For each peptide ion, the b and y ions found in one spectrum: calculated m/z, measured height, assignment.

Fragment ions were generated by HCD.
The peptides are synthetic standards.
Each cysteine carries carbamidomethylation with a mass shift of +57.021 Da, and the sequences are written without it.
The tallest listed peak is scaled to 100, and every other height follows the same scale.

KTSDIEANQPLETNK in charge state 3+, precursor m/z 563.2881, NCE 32
> mz=147.113 int=7 <y1>
> mz=230.150 int=2 <b2>
> mz=261.156 int=6 <y2>
> mz=317.182 int=2 <b3>
> mz=337.671 int=3 <b6 2+>
> mz=351.195 int=27 <y6 2+>
> mz=362.203 int=17 <y3>
> mz=373.190 int=2 <b7 2+>
> mz=430.211 int=3 <b8 2+>
> mz=432.209 int=14 <b4>
> mz=491.246 int=19 <y4>
> mz=494.241 int=5 <b9 2+>
> mz=545.293 int=28 <b5>
> mz=604.330 int=18 <y5>
> mz=674.336 int=36 <b6>
> mz=701.383 int=100 <y6>
> mz=745.373 int=23 <b7>
> mz=829.441 int=3 <y7>
> mz=859.416 int=15 <b8>
> mz=943.484 int=2 <y8>
> mz=987.474 int=6 <b9>

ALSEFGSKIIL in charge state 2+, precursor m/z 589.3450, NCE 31
> mz=132.102 int=40 <y1>
> mz=185.128 int=70 <b2>
> mz=245.186 int=32 <y2>
> mz=272.160 int=17 <b3>
> mz=630.419 int=28 <y6>
> mz=777.487 int=32 <y7>
> mz=820.420 int=52 <b8>
> mz=906.529 int=13 <y8>
> mz=933.504 int=100 <b9>
> mz=993.562 int=51 <y9>
> mz=1046.588 int=22 <b10>

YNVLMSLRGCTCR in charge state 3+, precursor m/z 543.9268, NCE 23
> mz=278.114 int=42 <b2>
> mz=377.182 int=16 <b3>
> mz=405.179 int=2 <y6 2+>
> mz=461.721 int=3 <y7 2+>
> mz=490.266 int=2 <b4>
> mz=505.237 int=20 <y8 2+>
> mz=570.757 int=73 <y9 2+>
> mz=627.299 int=95 <y10 2+>
> mz=676.833 int=100 <y11 2+>
> mz=733.855 int=33 <y12 2+>